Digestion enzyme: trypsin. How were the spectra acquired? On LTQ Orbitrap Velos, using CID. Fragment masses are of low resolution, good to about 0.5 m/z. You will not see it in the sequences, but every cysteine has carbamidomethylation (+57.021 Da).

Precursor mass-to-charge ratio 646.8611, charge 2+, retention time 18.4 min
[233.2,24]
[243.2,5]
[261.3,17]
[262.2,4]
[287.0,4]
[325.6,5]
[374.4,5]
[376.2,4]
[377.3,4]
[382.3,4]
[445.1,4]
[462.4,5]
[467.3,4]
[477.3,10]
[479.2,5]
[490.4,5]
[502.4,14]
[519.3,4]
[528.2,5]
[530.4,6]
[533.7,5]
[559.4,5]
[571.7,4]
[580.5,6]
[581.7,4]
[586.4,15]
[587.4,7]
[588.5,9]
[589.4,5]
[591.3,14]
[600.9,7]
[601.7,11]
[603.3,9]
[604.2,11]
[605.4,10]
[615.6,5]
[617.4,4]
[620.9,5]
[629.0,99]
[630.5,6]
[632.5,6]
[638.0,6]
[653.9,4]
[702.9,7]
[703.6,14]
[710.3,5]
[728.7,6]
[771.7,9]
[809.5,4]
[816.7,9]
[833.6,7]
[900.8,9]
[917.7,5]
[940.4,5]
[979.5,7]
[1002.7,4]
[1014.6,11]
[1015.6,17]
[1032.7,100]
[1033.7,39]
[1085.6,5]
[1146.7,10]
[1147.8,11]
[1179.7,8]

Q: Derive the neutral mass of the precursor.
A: 1291.708 Da, calculated as (m/z − 1.00728) × 2.

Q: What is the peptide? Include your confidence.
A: LFDTNSLELLK
Match confidence: very high

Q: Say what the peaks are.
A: 233.2 a2 | 261.3 b2 | 376.2 b3 | 477.3 b4 | 502.4 y4 | 591.3 b5 | 615.6 y5 | 638.0 prec-H2O^2 | 816.7 y7 | 917.7 y8 | 1014.6 y9-H2O | 1015.6 b9-H2O or y9-NH3 | 1032.7 y9 | 1033.7 y9+i | 1146.7 b10 | 1179.7 y10

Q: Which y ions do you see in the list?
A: y4, y5, y7, y8, y9 and y10.